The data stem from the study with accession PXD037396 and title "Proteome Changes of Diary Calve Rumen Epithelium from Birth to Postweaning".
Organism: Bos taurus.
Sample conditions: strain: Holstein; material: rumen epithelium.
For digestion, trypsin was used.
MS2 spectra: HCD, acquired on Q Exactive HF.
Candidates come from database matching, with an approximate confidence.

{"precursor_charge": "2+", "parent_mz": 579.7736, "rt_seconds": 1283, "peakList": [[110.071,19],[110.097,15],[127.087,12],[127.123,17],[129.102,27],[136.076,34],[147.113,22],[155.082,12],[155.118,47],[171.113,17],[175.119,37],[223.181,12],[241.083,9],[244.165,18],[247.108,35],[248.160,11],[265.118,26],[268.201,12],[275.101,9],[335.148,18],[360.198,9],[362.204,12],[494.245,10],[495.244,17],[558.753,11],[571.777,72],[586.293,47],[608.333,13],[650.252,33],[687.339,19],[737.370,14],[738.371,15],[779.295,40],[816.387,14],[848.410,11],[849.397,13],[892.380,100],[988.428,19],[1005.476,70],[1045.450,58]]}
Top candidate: IGGDETPEGQR
Probability: 99%
Modified residues: none
Formula: C46H75N15O20
Theoretical neutral mass: 1157.5313 Da
Precursor mass error: +1.2 ppm
Explained intensity: 22%
Cleavages seen: 7 of 10
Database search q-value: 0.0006
From protein: UDP-glucose 6-dehydrogenase (UGDH, P12378)
Residues: 180-190
Organism: Bos taurus
Labelled peaks: 171.113 is b2, 175.119 is y1, 360.198 is y3, 586.293 is y5, 687.339 is y6, 816.387 is y7, 988.428 is y9, 1045.450 is y10